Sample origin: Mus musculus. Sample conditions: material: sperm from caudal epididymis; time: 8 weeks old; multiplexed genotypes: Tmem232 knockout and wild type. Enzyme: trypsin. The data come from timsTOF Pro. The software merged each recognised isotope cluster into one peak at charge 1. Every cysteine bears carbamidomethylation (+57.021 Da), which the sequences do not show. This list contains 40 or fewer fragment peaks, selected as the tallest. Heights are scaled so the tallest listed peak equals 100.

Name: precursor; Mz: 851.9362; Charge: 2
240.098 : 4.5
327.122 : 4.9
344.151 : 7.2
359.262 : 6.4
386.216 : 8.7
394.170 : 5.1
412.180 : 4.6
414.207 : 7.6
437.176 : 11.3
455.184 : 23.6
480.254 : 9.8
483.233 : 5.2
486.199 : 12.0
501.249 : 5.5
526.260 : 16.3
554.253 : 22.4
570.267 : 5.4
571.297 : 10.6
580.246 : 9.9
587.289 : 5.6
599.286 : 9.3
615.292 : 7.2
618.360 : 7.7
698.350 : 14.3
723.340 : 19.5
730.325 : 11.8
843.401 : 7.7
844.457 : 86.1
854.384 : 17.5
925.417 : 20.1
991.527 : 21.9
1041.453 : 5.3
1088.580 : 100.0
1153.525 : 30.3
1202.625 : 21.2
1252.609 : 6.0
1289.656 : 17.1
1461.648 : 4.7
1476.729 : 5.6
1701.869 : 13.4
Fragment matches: 359.262 y(3), 386.216 a(4), 414.207 b(4), 483.233 b(5)-H2O, 486.199 internal PECV, 501.249 b(5), 587.289 a(6), 599.286 internal PECVI, 615.292 b(6), 618.360 y(5), 698.350 internal PECVIV, 730.325 internal PFPECV, 844.457 y(7), 991.527 y(8), 1088.580 y(9), 1202.625 y(10), 1289.656 y(11)
Assignment: GVAWSNPFPECVIVK
Probability: 99%
Competing matches: -
Elemental formula: C79H119N19O21S
Mass error: +1.8 ppm
Residues the ladder does not order: G1-W4, P9-E10, C11-V12, I13-K15